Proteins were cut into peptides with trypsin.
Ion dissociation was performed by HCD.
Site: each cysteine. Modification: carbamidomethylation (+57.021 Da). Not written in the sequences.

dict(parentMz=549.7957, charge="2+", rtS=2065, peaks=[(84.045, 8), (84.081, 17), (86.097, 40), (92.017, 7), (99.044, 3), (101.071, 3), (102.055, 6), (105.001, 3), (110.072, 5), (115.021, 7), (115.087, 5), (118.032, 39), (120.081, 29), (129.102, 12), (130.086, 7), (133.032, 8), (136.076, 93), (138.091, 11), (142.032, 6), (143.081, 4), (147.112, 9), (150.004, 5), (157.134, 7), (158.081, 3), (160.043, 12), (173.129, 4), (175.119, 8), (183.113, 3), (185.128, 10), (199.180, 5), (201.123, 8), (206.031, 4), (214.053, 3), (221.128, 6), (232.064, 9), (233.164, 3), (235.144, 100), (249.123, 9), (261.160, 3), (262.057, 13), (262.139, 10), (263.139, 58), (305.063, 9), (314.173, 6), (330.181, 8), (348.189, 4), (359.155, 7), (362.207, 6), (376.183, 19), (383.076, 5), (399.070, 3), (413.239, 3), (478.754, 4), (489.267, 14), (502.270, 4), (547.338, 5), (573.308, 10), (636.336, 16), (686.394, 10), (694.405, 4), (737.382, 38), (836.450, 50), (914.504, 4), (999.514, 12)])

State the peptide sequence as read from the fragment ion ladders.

Precursor (2+) at m/z 549.7957: neutral mass 1097.577 Da.

y ions: C-terminus first, starting mass water plus a proton (19.018):
y1 147.112: +128.094 = K
y2 262.139: +115.027 = D
y3 376.183: +114.044 = N
y4 489.267: +113.084 = L/I
y5 636.336: +147.069 = F
y6 737.382: +101.046 = T
y7 836.450: +99.068 = V
y8 999.514: +163.064 = Y
Step from the last y ion to MH+: 99.07 = V

b series, N-terminal residue first, counted from a proton (1.007):
b2 263.139: +262.132 = a gap consistent with V + Y
b3 362.207: +99.068 = V

The peptide matched here is VYVTFLNDK; its mass is calculated as 1097.576 Da. The ladders do not distinguish L from I.

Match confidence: 99%
Assignments: 147.112: y1 | 262.139: y2 | 376.183: y3 | 489.267: y4 | 636.336: y5 | 737.382: y6 | 836.450: y7 | 999.514: y8 | 263.139: b2 | 362.207: b3 | 129.102: y1-H2O | 130.086: y1-NH3 | 359.155: y3-NH3 | 235.144: a2 | 173.129: VT-CO internal | 183.113: VT-H2O internal | 201.123: VT internal | 221.128: TF-CO internal | 233.164: FL-CO internal | 249.123: TF internal | 261.160: FL internal | 330.181: VTF-H2O internal | 348.189: VTF internal | 84.081: imm K-NH3 | 86.097: imm L/I | 120.081: imm F | 136.076: imm Y